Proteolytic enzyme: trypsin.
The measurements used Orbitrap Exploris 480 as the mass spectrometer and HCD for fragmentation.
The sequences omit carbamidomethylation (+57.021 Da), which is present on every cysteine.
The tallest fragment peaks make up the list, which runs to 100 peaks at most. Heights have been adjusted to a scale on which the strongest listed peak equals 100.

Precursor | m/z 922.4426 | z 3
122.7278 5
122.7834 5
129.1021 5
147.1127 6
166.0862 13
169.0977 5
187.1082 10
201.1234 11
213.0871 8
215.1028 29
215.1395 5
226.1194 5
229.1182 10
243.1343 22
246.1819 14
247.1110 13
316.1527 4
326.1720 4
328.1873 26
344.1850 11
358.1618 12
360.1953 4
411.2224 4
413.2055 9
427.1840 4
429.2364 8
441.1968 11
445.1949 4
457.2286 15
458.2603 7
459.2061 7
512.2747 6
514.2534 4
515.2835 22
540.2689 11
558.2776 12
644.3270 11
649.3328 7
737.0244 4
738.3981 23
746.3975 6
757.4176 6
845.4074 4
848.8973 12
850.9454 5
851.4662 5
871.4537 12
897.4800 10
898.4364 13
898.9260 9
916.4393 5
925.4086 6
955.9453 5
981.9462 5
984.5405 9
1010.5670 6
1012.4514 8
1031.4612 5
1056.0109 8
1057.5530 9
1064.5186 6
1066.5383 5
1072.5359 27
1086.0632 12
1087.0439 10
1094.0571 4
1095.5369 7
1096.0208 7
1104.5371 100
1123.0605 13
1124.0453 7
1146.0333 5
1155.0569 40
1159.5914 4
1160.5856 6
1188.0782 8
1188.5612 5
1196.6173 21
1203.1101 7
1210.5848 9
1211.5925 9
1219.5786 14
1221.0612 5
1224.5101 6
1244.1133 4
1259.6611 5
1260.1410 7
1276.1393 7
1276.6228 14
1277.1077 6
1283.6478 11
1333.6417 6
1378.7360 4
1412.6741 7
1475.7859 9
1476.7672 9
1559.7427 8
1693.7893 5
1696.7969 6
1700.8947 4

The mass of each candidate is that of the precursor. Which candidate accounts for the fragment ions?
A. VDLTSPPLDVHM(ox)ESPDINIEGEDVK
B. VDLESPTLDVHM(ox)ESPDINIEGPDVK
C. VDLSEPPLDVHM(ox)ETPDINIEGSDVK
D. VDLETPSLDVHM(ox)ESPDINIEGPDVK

Answer: D
Tally of matched b and y ions: 8 for A, 23 for B, 9 for C and 25 for D.

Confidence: 0.99
Identified fragments: 129.1021 (y1-H2O), 147.1127 (y1), 187.1082 (a2), 201.1234 (internal SL), 213.0871 (internal PD), 215.1028 (b2), 215.1395 (internal LE-CO), 229.1182 (internal DL), 243.1343 (internal LE), 246.1819 (y2), 316.1527 (internal SLD), 326.1720 (internal PDI), 328.1873 (b3), 344.1850 (y3-NH3), 358.1618 (internal DLE), 413.2055 (internal PSLD), 429.2364 (a4), 457.2286 (b4), 458.2603 (y4), 459.2061 (internal DLET), 512.2747 (internal PSLDV), 515.2835 (y5), 540.2689 (b5-H2O), 558.2776 (b5), 644.3270 (y6), 649.3328 (internal PSLDVH), 757.4176 (y7), 848.8973 (y15^2), 871.4537 (y8), 898.4364 (y16^2), 916.4393 (precursor-H2O^3), 955.9453 (y17^2), 984.5405 (y9), 1056.0109 (y19^2), 1072.5359 (y20-CH4SO^2), 1095.5369 (y20-H2O^2), 1096.0208 (y20-NH3^2), 1104.5371 (y20^2), 1123.0605 (y21-CH4SO^2), 1146.0333 (b21-NH3^2), 1155.0569 (y21^2), 1196.6173 (y11), 1210.5848 (y22-H2O^2), 1219.5786 (y22^2), 1283.6478 (y12), 1333.6417 (y24^2), 1412.6741 (y13), 1559.7427 (y14), 1696.7969 (y15)